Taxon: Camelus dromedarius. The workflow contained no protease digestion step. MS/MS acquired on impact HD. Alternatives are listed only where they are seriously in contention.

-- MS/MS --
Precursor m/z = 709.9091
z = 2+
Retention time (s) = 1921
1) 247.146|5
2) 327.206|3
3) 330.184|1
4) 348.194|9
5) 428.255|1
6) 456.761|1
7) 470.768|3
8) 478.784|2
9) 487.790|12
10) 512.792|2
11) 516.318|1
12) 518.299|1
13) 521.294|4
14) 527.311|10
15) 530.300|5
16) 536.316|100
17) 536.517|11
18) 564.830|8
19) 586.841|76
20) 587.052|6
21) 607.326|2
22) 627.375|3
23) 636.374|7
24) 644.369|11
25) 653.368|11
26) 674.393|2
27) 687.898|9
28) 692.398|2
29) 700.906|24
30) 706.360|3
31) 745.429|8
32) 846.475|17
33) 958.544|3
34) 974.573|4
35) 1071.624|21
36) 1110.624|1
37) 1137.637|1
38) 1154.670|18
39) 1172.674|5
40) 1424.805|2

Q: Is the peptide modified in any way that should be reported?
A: No reportable modification.

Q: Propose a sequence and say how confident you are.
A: FVTPKTTGARVEL - 99%

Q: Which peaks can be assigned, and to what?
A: 536.316 y(10)^2+, 586.841 y(11)^2+, 700.906 parent-18^2+, 1071.624 y(10), 1154.670 y(11)-18, 846.475 y(8), 487.790 y(9)^2+, 527.311 y(10)-18^2+, 348.194 b(3), 745.429 y(7), 636.374 y(12)^2+, 247.146 b(2), 1172.674 y(11), 530.300 b(10)^2+, 974.573 y(9), 327.206 TPK internal, 627.375 y(12)-18^2+, 674.393 b(6), 478.784 y(9)-18^2+, 330.184 b(3)-18, 516.318 y(4), 428.255 TPKT internal

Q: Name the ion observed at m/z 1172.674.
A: Assignment for m/z 1172.674: y(11), i.e. the last 11 residues (TPKTTGARVEL), charge 1+.